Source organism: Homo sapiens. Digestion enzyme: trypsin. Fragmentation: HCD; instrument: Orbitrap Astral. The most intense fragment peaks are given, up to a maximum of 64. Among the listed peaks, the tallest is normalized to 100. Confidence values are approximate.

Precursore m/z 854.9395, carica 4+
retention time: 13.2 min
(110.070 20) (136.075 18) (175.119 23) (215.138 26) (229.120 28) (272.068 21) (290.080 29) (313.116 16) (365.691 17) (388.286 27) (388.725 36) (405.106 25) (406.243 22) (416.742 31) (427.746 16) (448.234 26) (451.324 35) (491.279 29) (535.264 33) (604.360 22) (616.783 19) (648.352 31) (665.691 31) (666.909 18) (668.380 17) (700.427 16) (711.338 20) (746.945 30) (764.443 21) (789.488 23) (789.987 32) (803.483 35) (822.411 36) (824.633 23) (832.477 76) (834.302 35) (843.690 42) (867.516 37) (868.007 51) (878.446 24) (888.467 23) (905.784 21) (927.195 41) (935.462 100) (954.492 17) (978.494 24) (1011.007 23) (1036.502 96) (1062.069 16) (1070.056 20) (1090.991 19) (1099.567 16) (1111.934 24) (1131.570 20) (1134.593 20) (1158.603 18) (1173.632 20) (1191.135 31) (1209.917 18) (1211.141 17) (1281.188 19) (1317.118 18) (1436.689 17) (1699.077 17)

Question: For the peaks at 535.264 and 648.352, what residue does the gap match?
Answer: gap=113.088; residue=leucine or isoleucine (L/I); residue mass=113.084

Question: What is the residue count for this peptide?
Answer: Peptide length = 24 residues.

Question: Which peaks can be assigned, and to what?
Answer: 175.119 -> y(1) +R, 448.234 -> y(3) +C(cam)L, 535.264 -> y(4) +S, 648.352 -> y(5) +I, 878.446 -> y(7) +TE, 935.462 -> y(8) +G, 1036.502 -> y(9) +T, 491.279 -> b(2) +(tmtpro)-EG, 604.360 -> b(3) +L, 832.477 -> b(5) +LD, 746.945 -> b(8)++ +VEK(tmtpro), 803.483 -> b(9)++ +L, 868.007 -> b(10)++ +E, 1070.056 -> b(13)++ +C(cam)ED, 1134.593 -> b(14)++ +E, 1191.135 -> b(15)++ +L, 1131.570 -> y(10)-H2O, 405.106 -> int. C(cam)ED

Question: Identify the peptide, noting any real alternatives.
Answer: (tmtpro)-EGLLDVEK(tmtpro)LEC(cam)EDELTGTEISC(cam)LR
Conf.: almost certain

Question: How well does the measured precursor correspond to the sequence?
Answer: The computed m/z is 854.9410; the error is therefore -1.7 ppm.

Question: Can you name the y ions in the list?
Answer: y1, y3, y4, y5, y7, y8 and y9.

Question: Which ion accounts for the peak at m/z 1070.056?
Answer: It is b(13)++ at m/z 1070.056: the first 13 residues (EGLLDVEKLECED), charge 2+.